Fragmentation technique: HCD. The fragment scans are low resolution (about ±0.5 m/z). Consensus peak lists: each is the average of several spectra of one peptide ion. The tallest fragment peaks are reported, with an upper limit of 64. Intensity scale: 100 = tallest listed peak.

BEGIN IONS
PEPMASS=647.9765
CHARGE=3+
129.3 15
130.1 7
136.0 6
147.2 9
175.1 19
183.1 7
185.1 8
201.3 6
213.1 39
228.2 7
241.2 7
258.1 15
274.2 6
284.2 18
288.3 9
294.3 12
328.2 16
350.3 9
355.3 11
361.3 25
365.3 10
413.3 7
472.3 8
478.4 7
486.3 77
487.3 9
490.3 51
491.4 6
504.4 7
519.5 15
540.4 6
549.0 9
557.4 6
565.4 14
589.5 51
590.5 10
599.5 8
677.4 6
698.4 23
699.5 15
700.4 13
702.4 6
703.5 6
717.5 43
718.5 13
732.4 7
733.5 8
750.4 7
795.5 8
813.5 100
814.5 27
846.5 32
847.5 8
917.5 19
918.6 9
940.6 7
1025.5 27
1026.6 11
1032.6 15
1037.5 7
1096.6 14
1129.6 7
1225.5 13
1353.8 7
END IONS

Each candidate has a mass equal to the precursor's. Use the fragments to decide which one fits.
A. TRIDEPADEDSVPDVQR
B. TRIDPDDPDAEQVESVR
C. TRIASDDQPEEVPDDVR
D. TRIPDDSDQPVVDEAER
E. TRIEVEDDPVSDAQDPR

The peptide is TRIDPDDPDAEQVESVR (B). How many b and y ions does each candidate match? 5 for A, 22 for B, 9 for C, 6 for D and 4 for E.

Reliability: 0.99
Peak labels: 175.1 y1; 241.2 b2-NH3; 258.1 b2; 274.2 y2; 361.3 y3; 472.3 y4-H2O; 486.3 b4; 487.3 b4 M+1; 490.3 y4; 491.4 y4 M+1; 504.4 b9-H2O++; 549.0 b10++; 565.4 b5-H2O or y10++; 589.5 y5; 590.5 y5 M+1; 677.4 b12++; 698.4 b6; 717.5 y6; 718.5 y6 M+1; 795.5 b7-H2O; 813.5 b7; 814.5 b7 M+1; 846.5 y7; 847.5 y7 M+1; 917.5 y8; 918.6 y8 M+1; 1025.5 b9; 1026.6 b9 M+1; 1032.6 y9; 1096.6 b10; 1129.6 y10; 1225.5 b11; 1353.8 b12